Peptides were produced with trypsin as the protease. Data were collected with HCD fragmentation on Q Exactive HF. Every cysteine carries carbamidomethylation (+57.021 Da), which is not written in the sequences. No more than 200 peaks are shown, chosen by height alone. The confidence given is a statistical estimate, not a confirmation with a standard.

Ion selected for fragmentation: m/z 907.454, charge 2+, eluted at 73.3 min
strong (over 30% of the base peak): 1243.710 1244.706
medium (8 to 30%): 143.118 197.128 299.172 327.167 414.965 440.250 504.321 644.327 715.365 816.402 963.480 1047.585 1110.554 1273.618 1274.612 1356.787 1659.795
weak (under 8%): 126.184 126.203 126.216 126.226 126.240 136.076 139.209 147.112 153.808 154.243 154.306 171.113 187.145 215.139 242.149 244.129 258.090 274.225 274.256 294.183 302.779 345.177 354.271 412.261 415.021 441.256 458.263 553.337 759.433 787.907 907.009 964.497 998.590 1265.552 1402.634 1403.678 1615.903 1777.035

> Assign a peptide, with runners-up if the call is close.
#1 GLQLEYFFTAGPDEVK | very strong

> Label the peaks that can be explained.
136.08 -> imm Y, 143.12 -> a2, 147.11 -> y1, 171.11 -> b2, 299.17 -> b3, 327.17 -> internal-TAGP, 412.26 -> b4, 644.33 -> y6, 715.37 -> y7, 816.40 -> y8, 963.48 -> y9, 1110.55 -> y10, 1273.62 -> y11, 1274.61 -> y11 isotope, 1402.63 -> y12

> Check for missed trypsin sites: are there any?
There are none.

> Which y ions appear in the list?
y1, y6, y7, y8, y9, y10, y11 and y12.